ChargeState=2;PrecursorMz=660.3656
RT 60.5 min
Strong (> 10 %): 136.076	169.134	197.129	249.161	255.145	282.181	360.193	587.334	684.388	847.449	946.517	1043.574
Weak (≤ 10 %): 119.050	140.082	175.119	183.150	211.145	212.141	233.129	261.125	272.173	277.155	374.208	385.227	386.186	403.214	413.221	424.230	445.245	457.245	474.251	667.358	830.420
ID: LYPVYPLAMPR [99%]
Mods: none; Elemental formula: C64H98N14O14S; Calculated mass: 1318.7108 Da; Backbone bonds with an ion: 9 of 10; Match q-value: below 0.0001; Order taken from the database: L1-Y2
Annotated peaks: 136.076 is imm. Y, 169.134 is int. PV-CO, 175.119 is y1+, 183.150 is int. PL-CO, 197.129 is int. PV, 211.145 is int. PL, 233.129 is int. YP-CO, 249.161 is a2+, 255.145 is y2-NH3+, 261.125 is int. YP, 272.173 is y2+, 277.155 is b2+, 282.181 is int. PLA, 360.193 is int. YPV, 374.208 is b3+, 386.186 is y3-NH3+, 403.214 is y3+, 413.221 is int. PLAM, 424.230 is y7++, 445.245 is int. YPLA, 457.245 is int. PVYP, 474.251 is y4+, 587.334 is y5+, 667.358 is y6-NH3+, 684.388 is y6+, 830.420 is y7-NH3+, 847.449 is y7+, 946.517 is y8+, 1043.574 is y9+

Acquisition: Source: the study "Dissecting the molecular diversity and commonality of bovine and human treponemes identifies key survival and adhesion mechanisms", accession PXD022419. The protein sample was treated with trypsin for digestion. Instrument of acquisition: Q Exactive.